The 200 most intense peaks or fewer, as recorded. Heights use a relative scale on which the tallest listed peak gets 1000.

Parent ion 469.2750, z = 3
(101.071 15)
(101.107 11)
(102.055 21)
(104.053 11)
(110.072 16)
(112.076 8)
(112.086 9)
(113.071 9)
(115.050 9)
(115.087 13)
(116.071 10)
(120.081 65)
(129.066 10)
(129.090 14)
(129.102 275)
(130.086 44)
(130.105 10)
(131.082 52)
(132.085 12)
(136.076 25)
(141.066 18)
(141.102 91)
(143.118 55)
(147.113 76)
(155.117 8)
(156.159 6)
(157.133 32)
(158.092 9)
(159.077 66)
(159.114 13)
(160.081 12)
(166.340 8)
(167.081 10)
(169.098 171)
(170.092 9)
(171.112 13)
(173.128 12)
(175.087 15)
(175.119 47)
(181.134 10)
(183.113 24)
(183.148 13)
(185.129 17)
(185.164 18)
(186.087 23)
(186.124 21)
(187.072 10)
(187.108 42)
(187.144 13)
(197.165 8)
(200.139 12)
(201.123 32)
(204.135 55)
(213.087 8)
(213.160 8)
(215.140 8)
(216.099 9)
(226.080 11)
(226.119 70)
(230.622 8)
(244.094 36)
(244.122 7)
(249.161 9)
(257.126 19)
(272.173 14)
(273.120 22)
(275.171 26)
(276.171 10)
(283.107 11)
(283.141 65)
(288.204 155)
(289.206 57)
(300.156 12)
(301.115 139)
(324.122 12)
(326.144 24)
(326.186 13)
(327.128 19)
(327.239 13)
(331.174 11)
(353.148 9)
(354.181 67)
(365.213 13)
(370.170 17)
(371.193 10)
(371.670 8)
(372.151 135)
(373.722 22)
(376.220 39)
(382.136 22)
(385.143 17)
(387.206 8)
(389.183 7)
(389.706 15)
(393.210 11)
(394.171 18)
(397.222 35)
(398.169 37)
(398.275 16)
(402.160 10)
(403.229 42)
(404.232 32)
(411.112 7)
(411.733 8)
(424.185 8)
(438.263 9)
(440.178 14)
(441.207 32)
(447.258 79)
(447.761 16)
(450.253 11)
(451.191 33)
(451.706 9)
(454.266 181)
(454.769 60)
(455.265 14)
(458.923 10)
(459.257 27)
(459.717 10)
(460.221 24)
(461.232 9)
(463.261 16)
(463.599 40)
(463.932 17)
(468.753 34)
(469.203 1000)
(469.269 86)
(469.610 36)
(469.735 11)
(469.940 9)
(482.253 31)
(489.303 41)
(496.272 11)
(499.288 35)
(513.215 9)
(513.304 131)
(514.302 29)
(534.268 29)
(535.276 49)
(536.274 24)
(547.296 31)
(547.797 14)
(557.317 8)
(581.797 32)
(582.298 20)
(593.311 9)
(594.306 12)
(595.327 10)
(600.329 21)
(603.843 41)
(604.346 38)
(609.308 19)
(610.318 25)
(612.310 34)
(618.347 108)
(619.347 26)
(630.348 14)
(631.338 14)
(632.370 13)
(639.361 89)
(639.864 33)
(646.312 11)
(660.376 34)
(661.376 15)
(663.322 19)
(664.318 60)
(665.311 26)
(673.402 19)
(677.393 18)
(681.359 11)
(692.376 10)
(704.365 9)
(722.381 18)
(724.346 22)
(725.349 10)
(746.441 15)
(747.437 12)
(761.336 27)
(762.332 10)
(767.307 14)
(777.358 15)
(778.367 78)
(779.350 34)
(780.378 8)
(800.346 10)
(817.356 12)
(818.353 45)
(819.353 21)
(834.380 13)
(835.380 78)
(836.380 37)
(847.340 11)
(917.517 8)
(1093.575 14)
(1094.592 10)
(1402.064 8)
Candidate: not identified

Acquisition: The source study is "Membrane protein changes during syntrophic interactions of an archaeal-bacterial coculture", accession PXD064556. Organisms in this study: Nitratidesulfovibrio vulgaris str. Hildenborough and Methanococcus maripaludis S2. The sample: treatment: monoculture; material: whole cells; medium: CCMA medium, anaerobic, 37 °C; time: stationary phase. The proteins had been digested by trypsin. Instrument: Orbitrap Exploris 480; fragmentation: HCD.